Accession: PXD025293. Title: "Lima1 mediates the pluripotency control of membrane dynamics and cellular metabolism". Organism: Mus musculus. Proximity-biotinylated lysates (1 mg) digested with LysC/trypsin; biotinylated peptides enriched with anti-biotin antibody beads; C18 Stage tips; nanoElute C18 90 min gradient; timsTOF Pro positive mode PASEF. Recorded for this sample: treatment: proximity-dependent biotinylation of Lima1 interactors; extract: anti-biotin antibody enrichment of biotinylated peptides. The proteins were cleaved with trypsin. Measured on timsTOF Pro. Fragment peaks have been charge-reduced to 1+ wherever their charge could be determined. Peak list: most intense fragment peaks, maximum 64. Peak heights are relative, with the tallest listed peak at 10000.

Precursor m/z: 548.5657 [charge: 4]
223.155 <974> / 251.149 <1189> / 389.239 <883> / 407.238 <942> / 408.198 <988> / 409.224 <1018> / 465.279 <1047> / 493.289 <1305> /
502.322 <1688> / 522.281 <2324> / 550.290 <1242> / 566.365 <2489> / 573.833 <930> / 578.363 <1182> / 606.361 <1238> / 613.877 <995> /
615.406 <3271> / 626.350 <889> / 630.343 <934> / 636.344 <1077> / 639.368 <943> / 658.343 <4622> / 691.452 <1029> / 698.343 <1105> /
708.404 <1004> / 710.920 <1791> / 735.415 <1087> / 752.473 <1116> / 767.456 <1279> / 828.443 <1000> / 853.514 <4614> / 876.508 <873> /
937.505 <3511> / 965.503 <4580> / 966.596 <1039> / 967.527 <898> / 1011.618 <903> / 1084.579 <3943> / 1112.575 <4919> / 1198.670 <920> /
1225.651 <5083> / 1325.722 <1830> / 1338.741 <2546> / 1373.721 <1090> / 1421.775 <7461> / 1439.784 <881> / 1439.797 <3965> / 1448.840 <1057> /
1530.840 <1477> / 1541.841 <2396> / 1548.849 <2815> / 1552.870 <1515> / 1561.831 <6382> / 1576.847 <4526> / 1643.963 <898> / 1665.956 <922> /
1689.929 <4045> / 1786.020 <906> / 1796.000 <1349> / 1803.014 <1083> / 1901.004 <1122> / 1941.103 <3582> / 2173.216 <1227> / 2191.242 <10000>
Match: HLESEKLAQILAARELEIK, 85%
Modified residues: none
Error: -1.6 ppm
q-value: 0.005
Precursor neutral mass: 2190.234 Da
Identified fragments:
- 223.155: a2
- 251.149: b2
- 389.239: y3
- 465.279: y8^2
- 502.322: y4
- 578.363: y10^2
- 1689.929: b15
- 1786.020: b16-NH3
- 1803.014: b16
- 1941.103: y17
- 2191.242: prec